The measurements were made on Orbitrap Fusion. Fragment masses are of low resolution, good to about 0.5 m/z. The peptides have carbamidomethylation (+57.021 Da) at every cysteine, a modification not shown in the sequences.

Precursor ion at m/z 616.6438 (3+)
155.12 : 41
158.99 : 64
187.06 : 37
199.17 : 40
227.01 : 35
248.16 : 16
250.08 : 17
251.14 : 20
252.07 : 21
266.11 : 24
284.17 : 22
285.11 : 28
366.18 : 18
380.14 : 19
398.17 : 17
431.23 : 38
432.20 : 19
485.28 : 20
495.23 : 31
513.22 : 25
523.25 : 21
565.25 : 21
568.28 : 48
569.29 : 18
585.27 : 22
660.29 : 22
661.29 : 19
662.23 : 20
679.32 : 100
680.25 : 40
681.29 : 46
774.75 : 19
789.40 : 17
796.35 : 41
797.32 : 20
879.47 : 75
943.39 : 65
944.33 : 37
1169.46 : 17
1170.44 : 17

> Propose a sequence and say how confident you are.
1. DAIK(+8)ENPEFDLHFEK(+8) (prob. 99%)

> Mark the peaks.
155.12: y1 | 158.99: a2 | 187.06: b2 | 266.11: y2-H2O | 284.17: y2 | 285.11: y4(2+) | 380.14: b7-NH3(2+) or b7-H2O(2+) | 431.23: y3 | 565.25: b5 | 568.28: y4 | 569.29: y4 isotope | 585.27: y9(2+) | 662.23: b6-NH3 | 679.32: b6 | 680.25: b6 isotope | 681.29: y5 | 774.75: y12(2+) | 796.35: y6 | 797.32: y6 isotope | 943.39: y7 | 944.33: y7 isotope | 1169.46: y9

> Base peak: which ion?
It is b6 at m/z 679.32: the first 6 residues (DAIKEN), charge 1+.